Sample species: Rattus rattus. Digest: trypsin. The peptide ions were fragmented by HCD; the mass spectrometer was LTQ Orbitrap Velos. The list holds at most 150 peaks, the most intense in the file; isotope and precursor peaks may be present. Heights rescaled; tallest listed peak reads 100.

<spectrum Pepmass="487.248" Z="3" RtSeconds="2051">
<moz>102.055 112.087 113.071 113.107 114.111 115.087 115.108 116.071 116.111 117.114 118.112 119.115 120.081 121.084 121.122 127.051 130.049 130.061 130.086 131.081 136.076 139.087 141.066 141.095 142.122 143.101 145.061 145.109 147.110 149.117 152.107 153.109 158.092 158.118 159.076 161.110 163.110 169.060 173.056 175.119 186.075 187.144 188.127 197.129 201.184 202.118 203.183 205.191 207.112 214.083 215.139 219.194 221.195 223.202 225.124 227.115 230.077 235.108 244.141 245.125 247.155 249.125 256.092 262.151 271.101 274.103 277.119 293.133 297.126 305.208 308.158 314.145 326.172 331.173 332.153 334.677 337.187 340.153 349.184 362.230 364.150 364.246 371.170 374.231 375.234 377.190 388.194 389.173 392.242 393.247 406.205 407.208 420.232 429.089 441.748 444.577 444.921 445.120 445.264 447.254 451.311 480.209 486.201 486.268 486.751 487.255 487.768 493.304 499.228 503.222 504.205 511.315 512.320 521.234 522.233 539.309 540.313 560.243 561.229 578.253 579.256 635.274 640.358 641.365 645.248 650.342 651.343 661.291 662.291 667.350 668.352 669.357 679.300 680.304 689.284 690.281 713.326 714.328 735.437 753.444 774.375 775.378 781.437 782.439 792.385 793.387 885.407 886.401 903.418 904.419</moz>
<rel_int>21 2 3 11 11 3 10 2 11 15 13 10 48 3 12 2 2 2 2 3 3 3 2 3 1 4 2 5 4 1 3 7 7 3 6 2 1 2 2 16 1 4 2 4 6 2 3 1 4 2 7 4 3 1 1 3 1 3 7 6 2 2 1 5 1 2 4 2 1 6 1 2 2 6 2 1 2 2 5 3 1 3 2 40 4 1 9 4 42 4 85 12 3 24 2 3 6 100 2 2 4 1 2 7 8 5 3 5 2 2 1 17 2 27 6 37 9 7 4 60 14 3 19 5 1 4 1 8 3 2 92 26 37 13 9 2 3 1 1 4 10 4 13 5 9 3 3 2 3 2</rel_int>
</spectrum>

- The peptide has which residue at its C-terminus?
  R, arginine.

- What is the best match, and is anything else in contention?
  [iTRAQ8plex]-SFELTGDGSSR
How sure: high

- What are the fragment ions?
  b3 668.352 | y4 406.205 | y6 578.253 | b1 392.242 | b2 539.309 | y7 679.300 | y5 521.234 | b3 isotope 669.357 | immonium E 102.055 | a3 640.358 | a2 511.315 | y1 175.119 | tag reporter 117.114 | y6 isotope 579.256 | y7 isotope 680.304 | tag reporter 118.112 | b4 781.437 | y4 isotope 407.208 | tag reporter 121.122 | tag reporter 113.107 | tag reporter 116.111 | tag reporter 114.111 | tag reporter 119.115 | tag reporter 115.108 | y8-H2O 774.375 | b2 isotope 540.313 | y8 792.385 | y4-H2O 388.194 | y7-H2O 661.291 | y2-H2O 244.141 | LT internal 215.139 | y1-NH3 158.092 | y6-H2O 560.243 | TG internal 159.076 | y2-NH3 245.125 | y5 isotope 522.233 | whole tag 305.208 | y3-H2O 331.173 | y2 262.151 | b4 isotope 782.439 | prec+++ 487.255 | a3 isotope 641.365 | y3 349.184 | y8-H2O isotope 775.378 | y4-NH3 389.173 | FE internal 277.119 | a4 753.444 | b1 isotope 393.247 | b3-H2O 650.342 | LT-H2O internal 197.129 | LT-CO internal 187.144 | y6-NH3 561.229 | y9-H2O 903.418 | y8 isotope 793.387 | TG-CO internal 131.081 | a1 364.246 | y7-H2O isotope 662.291 | GD internal 173.056 | TG-H2O internal 141.066 | immonium R-NH3 112.087 | y5-H2O 503.222 | TGD internal 274.103 | a2 isotope 512.320 | y3-NH3 332.153 | GS internal 145.061 | GS-H2O internal 127.051 | y7++ 340.153 | FE-CO internal 249.125 | y9-H2O isotope 904.419 | GDG internal 230.077 | b3-H2O isotope 651.343 | y5-NH3 504.205 | TGD-H2O internal 256.092

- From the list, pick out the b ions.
  b1, b2, b3 and b4.